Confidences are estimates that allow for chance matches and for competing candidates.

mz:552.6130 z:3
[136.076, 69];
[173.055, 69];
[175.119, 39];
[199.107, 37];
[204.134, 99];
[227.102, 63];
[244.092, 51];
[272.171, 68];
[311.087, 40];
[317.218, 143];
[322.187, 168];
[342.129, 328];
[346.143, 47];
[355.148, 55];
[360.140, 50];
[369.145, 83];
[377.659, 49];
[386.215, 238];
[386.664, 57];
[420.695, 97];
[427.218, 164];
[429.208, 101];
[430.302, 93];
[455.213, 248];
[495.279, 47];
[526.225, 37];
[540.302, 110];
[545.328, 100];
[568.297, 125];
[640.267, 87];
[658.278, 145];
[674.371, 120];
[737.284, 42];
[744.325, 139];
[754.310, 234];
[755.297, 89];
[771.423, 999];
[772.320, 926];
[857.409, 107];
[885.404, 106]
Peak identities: y2 = 204.134 | y3 = 317.218 | y4 = 430.302 | y5 = 545.328 | y6 = 674.371 | y7 = 771.423 | y7(2+) = 386.215 | b5 = 658.278 | b6 = 772.320 | b6(2+) = 386.664 | b7 = 885.404 | b4-18 = 526.225 | b5-18 = 640.267 | b6-18 = 754.310 | b6-17 = 755.297 | b6-18(2+) = 377.659 | a6 = 744.325 | a7 = 857.409 | internal PE-28 = 199.107 | internal PE = 227.102 | internal EN = 244.092 | internal PED = 342.129 | internal LPED = 455.213 | internal PEDIL = 568.297
Interpretation: EERENNLPEDILGK - 99%
Calculated monoisotopic mass: 1654.8162 Da
Error: +0.6 ppm
Cleavages seen: 8 of 13
Source protein: Disks large-associated protein 1 (Dlgap1, Q9D415)
Protein positions: 832-845
Measured neutral mass: 1654.817 Da
Stretches of unproven order: E1-N5, G13-K14

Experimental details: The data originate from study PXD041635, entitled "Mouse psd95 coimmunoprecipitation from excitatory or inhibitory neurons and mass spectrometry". Source species: Mus musculus. GFP nanobody immunoisolation; DTT reduction, IAA alkylation, TCA/acetone precipitation, trypsin/LysC digestion, HLB desalting; 20% of peptides analysed by nano-LC-MS/MS on a Q Exactive Plus with an 85 min gradient. Sample details: genotype: PSD95-GFP knock-in, Cre in CaMKII excitatory neurons; neuron type: excitatory; extract: GFP nanobody pull-down of PSD95 complexes. Protein cleavage by trypsin. Fragmentation | HCD.